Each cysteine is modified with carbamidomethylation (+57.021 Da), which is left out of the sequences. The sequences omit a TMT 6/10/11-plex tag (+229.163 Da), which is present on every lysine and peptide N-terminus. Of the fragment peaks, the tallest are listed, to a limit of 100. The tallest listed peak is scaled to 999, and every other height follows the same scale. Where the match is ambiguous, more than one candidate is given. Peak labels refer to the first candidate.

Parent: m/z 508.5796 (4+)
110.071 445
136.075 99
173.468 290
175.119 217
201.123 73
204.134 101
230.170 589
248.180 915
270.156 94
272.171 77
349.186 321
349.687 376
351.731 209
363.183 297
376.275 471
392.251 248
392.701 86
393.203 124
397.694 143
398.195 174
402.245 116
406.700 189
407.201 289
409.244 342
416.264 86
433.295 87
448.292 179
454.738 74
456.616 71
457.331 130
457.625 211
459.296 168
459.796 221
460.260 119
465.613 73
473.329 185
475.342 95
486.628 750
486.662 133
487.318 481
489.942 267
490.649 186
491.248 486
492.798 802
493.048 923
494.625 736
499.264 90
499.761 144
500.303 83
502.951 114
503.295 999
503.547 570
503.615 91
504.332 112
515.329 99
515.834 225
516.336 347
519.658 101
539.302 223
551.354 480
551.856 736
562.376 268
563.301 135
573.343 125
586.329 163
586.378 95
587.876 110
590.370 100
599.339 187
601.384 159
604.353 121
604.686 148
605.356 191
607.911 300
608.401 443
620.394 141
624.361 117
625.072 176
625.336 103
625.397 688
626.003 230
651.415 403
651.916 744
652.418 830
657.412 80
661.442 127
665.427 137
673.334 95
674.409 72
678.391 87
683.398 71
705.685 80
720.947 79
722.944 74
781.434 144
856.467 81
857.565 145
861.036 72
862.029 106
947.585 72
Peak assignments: 376.275 y1 +K, 475.342 y2 +V, 562.376 y3 +S, 661.442 y4 +V, 857.565 y6 +PV, 607.911 y7++ +K, 665.427 y8++ +D, 722.944 y9++ +D, 351.731 b2++ +KD, 409.244 b3++ +D, 587.876 b4++ +K, 392.251 b4+++, 457.625 b6+++ +PV, 490.649 b7+++ +V, 519.658 b8+++ +S, 457.331 y2-H2O, 230.170 whole tag
Peptide candidates: {"KDDKPVVSVK": "90%"}
Modified residues: only the fixed ones
Theoretical neutral mass: 2030.2911 Da
Explained intensity: 15%
Bonds covered: 8 of 9
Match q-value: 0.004
Protein: Endoplasmic reticulum chaperone BiP (CTHT_0044200, G0S916)
Protein's organism: Chaetomium thermophilum
Specificity: one end was not made by the enzyme
Stretches of unproven order: P5-V6

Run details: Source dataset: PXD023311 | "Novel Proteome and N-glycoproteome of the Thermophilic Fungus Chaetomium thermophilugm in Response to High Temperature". This one is from Thermochaetoides thermophila. Sample conditions: strain: CGMCC 3.17990; material: mycelium; medium: CCM medium; time: 3 days growth; temperature: 30, 50 and 55 °C mixed in one TMT set; fraction: 13. Digest: trypsin. Which instrument and fragmentation? Q Exactive Plus and HCD.